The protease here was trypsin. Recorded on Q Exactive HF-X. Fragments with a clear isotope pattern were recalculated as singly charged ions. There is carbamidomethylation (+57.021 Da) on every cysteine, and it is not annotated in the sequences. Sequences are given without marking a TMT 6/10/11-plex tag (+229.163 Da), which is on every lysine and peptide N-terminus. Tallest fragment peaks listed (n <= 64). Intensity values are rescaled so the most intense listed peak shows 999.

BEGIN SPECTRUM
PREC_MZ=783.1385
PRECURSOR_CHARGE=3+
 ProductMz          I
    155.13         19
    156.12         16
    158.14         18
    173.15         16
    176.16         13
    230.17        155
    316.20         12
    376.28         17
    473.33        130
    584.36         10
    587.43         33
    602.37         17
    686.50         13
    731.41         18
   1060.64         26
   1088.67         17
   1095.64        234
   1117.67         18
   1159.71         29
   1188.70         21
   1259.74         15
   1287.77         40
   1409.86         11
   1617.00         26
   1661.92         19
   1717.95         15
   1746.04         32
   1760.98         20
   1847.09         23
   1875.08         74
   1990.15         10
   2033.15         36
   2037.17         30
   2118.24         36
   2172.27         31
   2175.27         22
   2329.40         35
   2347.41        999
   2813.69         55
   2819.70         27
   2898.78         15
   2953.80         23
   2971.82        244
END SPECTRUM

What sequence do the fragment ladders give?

Taking the precursor at m/z 783.1385 with its charge of 3+, we get a neutral mass of 2346.394 Da.

y series (read from the C-terminus; start 19.018, water plus a proton):
y1 376.28: +357.26 = K(+229.16)
y2 473.33: +97.05 = P
y3 602.37: +129.04 = E
y4 731.41: +129.04 = E
y5 1088.67: +357.26 = K(+229.16)
y6 1159.71: +71.04 = A
y? 1287.77: +128.06 = perhaps Q, or A + G (order unknown)
y? 1661.92: +374.15 = an unread stretch
y? 1760.98: +99.06 = V
Last y -> MH+ (whole peptide): 586.42 = K(+229.16) with the terminal +229.16

With a proton (1.007) as the starting point, the b ladder from the N-terminus reads:
b1 587.43: +586.42 = K(+229.16) with the terminal +229.16
b2 686.50: +99.07 = V
b? 1060.64: +374.14 = an unread stretch
b? 1117.67: +57.03 = G
b? 1188.70: +71.03 = A
b? 1259.74: +71.04 = A
b? 1617.00: +357.26 = K(+229.16)
b? 1746.04: +129.04 = E
b? 1875.08: +129.04 = E
Between the last b ion and the whole peptide (MH+ - H2O): 454.31 = perhaps K(+229.16) + P (order unknown)

Putting the steps together: KV<374.14>GAAKEEPK. This is not a full sequence.

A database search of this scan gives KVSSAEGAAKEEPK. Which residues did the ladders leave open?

SSAE weighs 374.144, for the gap of 374.14.
Total: 2346.393 Da calculated, 2346.394 Da from the precursor.

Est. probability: 0.99
Interpreted peaks:
230.17 intact tag
376.28 y1
473.33 y2
584.36 y3-H2O
587.43 b1
602.37 y3
686.50 b2
731.41 y4
1060.64 b6
1088.67 y5
1117.67 b7
1159.71 y6
1188.70 b8
1259.74 b9
1287.77 y8
1617.00 b10
1661.92 y12
1746.04 b11
1760.98 y13
1847.09 a12
1875.08 b12
2347.41 prec